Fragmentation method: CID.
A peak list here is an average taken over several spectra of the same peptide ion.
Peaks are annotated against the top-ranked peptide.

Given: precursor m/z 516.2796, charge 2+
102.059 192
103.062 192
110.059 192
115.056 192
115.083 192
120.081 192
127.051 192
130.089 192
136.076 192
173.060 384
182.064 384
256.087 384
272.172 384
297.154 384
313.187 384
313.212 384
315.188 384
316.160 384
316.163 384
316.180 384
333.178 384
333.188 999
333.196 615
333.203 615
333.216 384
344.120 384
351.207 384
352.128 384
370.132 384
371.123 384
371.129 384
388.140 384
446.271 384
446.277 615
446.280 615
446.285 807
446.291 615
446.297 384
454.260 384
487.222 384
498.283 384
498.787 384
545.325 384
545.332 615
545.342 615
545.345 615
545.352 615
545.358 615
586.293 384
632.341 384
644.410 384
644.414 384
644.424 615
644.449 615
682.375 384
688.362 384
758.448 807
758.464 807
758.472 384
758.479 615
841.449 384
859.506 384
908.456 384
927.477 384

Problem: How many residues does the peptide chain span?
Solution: Number of residues: 9.

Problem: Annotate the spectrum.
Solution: 333.20 y2+ +WK | 446.28 y3+ +L | 545.35 y4+ +V | 644.41 y5+ +V | 758.45 y6+ +N | 859.51 y7+ +T | 173.06 b2+ +DG | 388.14 b4+ +TN | 487.22 b5+ +V | 586.29 b6+ +V | 130.09 y1-NH3+ | 315.19 y2-H2O+ | 316.16 y2-NH3+ | 256.09 b3-H2O+ | 370.13 b4-H2O+ | 371.12 b4-NH3+ | 313.19 int NVV

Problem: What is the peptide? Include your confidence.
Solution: DGTNVVLWK (99%)

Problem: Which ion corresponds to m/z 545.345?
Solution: m/z 545.345 is due to y4+, that is, the last 4 residues (VLWK), charge 1+.